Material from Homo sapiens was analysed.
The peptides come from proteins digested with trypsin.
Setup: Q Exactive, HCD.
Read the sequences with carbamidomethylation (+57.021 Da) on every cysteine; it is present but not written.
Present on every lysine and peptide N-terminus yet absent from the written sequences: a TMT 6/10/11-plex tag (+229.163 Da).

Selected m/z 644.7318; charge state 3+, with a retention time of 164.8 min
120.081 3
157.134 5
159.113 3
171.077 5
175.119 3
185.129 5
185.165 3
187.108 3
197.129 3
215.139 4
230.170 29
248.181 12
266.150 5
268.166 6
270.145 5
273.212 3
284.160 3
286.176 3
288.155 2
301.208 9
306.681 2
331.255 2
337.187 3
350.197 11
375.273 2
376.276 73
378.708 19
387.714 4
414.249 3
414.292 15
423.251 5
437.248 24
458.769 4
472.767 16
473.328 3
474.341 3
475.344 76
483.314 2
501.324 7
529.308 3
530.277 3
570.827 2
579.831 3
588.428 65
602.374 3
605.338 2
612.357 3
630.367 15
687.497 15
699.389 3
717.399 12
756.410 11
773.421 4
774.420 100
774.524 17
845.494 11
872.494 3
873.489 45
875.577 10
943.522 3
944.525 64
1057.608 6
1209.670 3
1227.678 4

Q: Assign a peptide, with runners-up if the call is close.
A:
#1 AISESGVALTSVLVK [99%]

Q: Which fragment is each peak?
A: 157.134 int AL-28; 159.113 int SV-28; 185.129 int AL; 187.108 int SV; 197.129 int LT-18; 215.139 int LT; 230.170 intact tag; 268.166 int ALT-18; 270.145 int TSV-18; 273.212 a1; 286.176 int ALT; 288.155 int TSV; 301.208 b1; 376.276 y1; 414.292 b2; 473.328 a3; 475.344 y2; 483.314 b3-18; 501.324 b3; 588.428 y3; 602.374 a4; 612.357 b4-18; 630.367 b4; 687.497 y4; 699.389 b5-18; 717.399 b5; 756.410 b6-18; 774.420 b6; 774.524 y5; 845.494 a7; 873.489 b7; 875.577 y6; 944.525 b8; 1057.608 b9; 1227.678 b11-18

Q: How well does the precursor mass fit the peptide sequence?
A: We calculate m/z 644.7309, so the error is +1.4 ppm.

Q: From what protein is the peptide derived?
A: Liver carboxylesterase 1 (CES1, P23141), residues 243 to 257 (not unique: other genes encoding it, 1).

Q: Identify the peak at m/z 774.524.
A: m/z 774.524 represents y5, namely the last 5 residues (SVLVK), charge 1+.